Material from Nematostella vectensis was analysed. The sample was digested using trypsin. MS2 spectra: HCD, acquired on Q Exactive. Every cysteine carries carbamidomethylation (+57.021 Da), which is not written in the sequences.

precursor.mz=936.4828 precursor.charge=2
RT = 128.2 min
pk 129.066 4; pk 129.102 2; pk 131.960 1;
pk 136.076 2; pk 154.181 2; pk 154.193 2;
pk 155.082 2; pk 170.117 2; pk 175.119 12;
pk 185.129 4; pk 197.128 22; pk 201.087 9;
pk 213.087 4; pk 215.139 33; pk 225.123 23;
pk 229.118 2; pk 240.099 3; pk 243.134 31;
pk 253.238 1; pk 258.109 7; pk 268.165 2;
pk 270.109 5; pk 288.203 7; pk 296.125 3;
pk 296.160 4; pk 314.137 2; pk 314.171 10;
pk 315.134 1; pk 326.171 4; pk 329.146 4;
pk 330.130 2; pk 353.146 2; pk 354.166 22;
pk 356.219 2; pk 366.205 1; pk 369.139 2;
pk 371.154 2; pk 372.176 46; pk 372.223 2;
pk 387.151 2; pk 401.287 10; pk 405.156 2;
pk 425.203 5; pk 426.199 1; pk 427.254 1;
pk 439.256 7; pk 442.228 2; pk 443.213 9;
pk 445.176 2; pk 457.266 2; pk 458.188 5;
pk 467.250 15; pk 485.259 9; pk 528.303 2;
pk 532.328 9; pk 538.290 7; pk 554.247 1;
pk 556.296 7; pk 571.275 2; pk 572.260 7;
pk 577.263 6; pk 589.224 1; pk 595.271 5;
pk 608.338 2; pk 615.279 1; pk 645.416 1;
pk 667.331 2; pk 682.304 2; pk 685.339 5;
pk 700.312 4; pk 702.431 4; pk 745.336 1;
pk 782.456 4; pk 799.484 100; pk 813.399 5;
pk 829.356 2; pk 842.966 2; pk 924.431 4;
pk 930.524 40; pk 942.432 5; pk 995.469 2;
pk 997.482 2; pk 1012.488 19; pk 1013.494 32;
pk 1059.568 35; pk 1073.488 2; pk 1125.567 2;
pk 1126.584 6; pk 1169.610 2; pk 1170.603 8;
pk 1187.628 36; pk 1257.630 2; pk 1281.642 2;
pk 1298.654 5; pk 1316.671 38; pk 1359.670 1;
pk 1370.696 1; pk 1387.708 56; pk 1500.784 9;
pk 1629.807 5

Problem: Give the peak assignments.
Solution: y7 (799.48), y12 (1387.71), b3 (372.18), y8 (930.52), y11 (1316.67), y10 (1187.63), y9 (1059.57), a2 (215.14), b2 (243.13), b2-H2O (225.12), b3-H2O (354.17), b4-H2O (467.25), y1 (175.12), internal-EIA (314.17), y3 (401.29), internal-EIAE (443.21), internal-AE (201.09), y13 (1500.78), b4 (485.26), y4 (532.33), y10-NH3 (1170.60), b5-H2O (538.29), y2 (288.20), internal-EQ (258.11), b5 (556.30), b6 (685.34), y11-H2O (1298.65), b8 (942.43), internal-AEQE (458.19), b7 (813.40), y6 (702.43), internal-IA (185.13), internal-AEQ (329.15), b8-H2O (924.43), y7-NH3 (782.46), internal-EIA-H2O (296.16), internal-EQ-H2O (240.10), internal-EQE-H2O (369.14), a5 (528.30), b6-H2O (667.33), b9 (1073.49), y10-H2O (1169.61), internal-EQE (387.15), a4 (457.27), internal-IAEQ (442.23), internal-IEI (356.22), internal-PG (155.08), internal-PGL (268.17), y5 (645.42), internal-IEIA (427.25)

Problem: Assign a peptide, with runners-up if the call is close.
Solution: EIEIAEQEMPGLMLLR (prob. 0.99)